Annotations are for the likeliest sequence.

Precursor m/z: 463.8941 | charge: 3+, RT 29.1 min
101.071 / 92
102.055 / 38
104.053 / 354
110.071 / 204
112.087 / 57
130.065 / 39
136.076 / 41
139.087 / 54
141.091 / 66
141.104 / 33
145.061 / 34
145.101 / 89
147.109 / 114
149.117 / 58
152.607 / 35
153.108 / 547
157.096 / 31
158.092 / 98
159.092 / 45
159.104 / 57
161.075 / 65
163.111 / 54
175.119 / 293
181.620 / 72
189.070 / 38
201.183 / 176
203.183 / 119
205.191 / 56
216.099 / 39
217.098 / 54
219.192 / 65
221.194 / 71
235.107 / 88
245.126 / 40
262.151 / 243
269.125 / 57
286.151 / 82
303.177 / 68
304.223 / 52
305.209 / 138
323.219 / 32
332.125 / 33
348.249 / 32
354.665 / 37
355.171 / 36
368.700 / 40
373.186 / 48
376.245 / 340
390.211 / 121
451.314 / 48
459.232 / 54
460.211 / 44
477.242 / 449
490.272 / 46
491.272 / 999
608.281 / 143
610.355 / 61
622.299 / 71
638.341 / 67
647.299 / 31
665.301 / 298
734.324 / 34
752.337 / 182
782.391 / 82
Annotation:
mz,ion
101.071,imm(Q)
104.053,imm(M)
112.087,imm(R-17)
145.061,internal SG
158.092,y1-17
161.075,internal GM-28
175.119,y1
189.070,internal GM
216.099,internal SQ
217.098,internal FS-18
235.107,internal FS
286.151,y2-17
303.177,y2
305.209,whole tag
348.249,a1
373.186,y3-17
376.245,b1
390.211,y3
459.232,y4-18
460.211,y4-17
477.242,y4
491.272,b2
608.281,y5
610.355,a3
638.341,b3
647.299,y6-18
665.301,y6
734.324,y7-18
752.337,y7
782.391,b5
Likeliest peptide: [+304.2054]-ADFSGMSSQR 0.99
Mods: an iTRAQ 8-plex tag on the N-terminus
Formula: C50[13C]7H92N17[15N]O20S
Theoretical neutral mass: 1388.6661 Da
Error: -4.1 ppm
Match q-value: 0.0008
From protein: Serpin B6 (LOC108633473, A0A452G9Y1)
Location: 301-310

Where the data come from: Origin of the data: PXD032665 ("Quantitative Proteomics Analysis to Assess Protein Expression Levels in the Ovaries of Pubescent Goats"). The specimen is from Capra hircus. Recorded for this sample: strain: Anhui white goat; material: ovary; itraq mix: prepubertal and pubertal ovaries. Protein cleavage by trypsin. Measurements were performed with Q Exactive HF as the instrument.